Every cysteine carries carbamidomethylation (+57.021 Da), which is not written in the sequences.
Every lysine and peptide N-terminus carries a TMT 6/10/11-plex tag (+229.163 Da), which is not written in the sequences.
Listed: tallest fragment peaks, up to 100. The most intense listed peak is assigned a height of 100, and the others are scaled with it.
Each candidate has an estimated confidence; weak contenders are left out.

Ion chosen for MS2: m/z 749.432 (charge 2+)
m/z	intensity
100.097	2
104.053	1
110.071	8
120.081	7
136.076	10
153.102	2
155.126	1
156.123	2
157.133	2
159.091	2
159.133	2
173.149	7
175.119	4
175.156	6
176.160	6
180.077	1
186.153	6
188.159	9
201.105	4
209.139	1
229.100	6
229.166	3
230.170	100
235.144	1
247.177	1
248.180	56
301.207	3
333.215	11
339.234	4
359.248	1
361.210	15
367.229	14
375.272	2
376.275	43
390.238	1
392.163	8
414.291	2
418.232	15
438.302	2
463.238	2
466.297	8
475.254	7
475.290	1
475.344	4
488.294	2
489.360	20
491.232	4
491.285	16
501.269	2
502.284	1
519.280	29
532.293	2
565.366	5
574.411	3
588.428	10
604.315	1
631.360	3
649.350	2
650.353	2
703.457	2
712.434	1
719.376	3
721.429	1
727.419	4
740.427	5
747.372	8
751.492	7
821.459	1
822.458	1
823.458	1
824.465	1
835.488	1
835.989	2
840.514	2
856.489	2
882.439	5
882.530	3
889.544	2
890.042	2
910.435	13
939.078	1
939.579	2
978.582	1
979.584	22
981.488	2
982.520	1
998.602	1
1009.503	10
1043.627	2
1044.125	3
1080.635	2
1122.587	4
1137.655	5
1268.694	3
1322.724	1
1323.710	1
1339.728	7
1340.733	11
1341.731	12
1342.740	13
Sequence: MGTPMYVIK
Probability: 0.99
Explained intensity: 56% | Protein match: Eukaryotic translation elongation factor 2 (EEF2, A0A669D405) | Position in protein: 777-785 | Protein's organism: Oreochromis niloticus | Measured neutral mass: 1496.849 Da | Order taken from the database: none
Marked peaks: 104.053: immonium M, 136.076: immonium Y, 230.170: cleaved tag, 333.215: a1, 359.248: y1-17, 361.210: b1, 376.275: y1, 390.238: a2, 392.163: PMY internal, 418.232: b2, 489.360: y2, 491.232: PMYV internal, 491.285: a3, 501.269: b3-18, 519.280: b3, 588.428: y3, 604.315: PMYVI internal, 719.376: a5, 740.427: precursor-18^2, 747.372: b5, 751.492: y4, 882.439: a6, 882.530: y5, 910.435: b6, 979.584: y6, 1009.503: b7, 1080.635: y7, 1122.587: b8, 1137.655: y8

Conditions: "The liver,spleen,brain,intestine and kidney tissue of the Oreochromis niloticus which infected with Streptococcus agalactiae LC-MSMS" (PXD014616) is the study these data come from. Source organism: Oreochromis niloticus niloticus. Conditions of this sample: fraction: 10. The protease used was trypsin. The peptide ions were fragmented by HCD; the mass spectrometer was Q Exactive.